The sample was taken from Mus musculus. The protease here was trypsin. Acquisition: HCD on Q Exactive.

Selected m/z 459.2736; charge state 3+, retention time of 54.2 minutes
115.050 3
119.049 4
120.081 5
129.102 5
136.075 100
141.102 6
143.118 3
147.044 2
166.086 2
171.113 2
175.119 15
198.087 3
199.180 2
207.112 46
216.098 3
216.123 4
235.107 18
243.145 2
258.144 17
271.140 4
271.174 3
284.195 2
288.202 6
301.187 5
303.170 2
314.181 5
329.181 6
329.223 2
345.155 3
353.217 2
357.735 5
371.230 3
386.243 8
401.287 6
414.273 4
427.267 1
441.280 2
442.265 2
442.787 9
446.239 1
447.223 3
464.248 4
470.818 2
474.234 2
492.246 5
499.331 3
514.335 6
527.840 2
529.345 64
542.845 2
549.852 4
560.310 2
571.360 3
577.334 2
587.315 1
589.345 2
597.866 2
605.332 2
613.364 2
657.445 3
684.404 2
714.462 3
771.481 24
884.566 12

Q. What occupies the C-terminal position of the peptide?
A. It is arginine (R).

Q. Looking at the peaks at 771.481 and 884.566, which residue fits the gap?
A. They sit 113.085 apart, and that matches leucine or isoleucine (L/I) (residue mass 113.084).

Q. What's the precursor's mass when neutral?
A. With 1.00728 as the proton mass, (m/z − 1.00728) × 3 = 1374.799 Da.

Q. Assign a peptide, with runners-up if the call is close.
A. YASGLLK(gg)AGLIR - firm

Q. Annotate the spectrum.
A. Imm-Y = 136.075, int. GL-CO = 143.118, int. GL = 171.113, y(1) = 175.119, int. ASG-H2O = 198.087, a(2) = 207.112, int. ASG = 216.098, b(2) = 235.107, int. SGL = 258.144, y(2)-NH3 = 271.174, int. GLL = 284.195, y(2) = 288.202, int. K(gg)A = 314.181, int. ASGL = 329.181, int. SGLL = 371.230, y(6)++ = 386.243, y(3) = 401.287, int. LK(gg)A = 427.267, y(4)-NH3 = 441.280, y(7)++ = 442.787, a(5) = 464.248, b(5)-H2O = 474.234, b(5) = 492.246, y(8)++ = 499.331, y(9)++ = 527.840, y(5) = 529.345, y(10)++ = 571.360, a(6) = 577.334, b(6)-H2O = 587.315, y(11)-H2O++ = 597.866, b(6) = 605.332, y(6) = 771.481, y(7) = 884.566

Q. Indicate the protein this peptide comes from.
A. Segment polarity protein dishevelled homolog DVL-2 (Dvl2, Q60838), residues 478 to 489.

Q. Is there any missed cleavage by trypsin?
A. None present.